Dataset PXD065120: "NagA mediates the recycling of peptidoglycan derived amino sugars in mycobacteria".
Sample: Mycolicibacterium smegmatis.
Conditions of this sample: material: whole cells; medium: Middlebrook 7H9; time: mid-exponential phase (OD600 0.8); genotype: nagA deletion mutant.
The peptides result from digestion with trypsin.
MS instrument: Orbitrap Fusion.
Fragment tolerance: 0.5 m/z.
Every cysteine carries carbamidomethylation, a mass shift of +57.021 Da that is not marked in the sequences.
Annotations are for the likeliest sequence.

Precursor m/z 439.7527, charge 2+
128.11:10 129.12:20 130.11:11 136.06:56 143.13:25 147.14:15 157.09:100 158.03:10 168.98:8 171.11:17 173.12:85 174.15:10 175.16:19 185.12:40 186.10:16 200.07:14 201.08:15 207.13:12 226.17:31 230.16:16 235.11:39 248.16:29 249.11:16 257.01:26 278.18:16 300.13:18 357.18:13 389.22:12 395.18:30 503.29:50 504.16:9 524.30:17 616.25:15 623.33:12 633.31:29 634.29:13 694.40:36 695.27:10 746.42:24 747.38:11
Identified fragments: 147.14 [y1 +K], 248.16 [y2 +T], 395.18 [y3 +F], 524.30 [y4 +E], 623.33 [y5 +V], 694.40 [y6 +A], 185.12 [b2 +AL], 129.12 [y1-H2O], 230.16 [y2-H2O], 157.09 [a2], 695.27 [y6 M+1]
Peptide call: ALAVEFTK (99%)
Modified residues: none; Molecular formula: C41H67N9O12; Calculated monoisotopic mass: 877.4909 Da; Precursor error: -0.1 ppm; Matched intensity: 34%; Protein: Short-chain dehydrogenase/reductase SDR (MSMEI_4257, I7FPS4); Location: 163-170; Organism: Mycolicibacterium smegmatis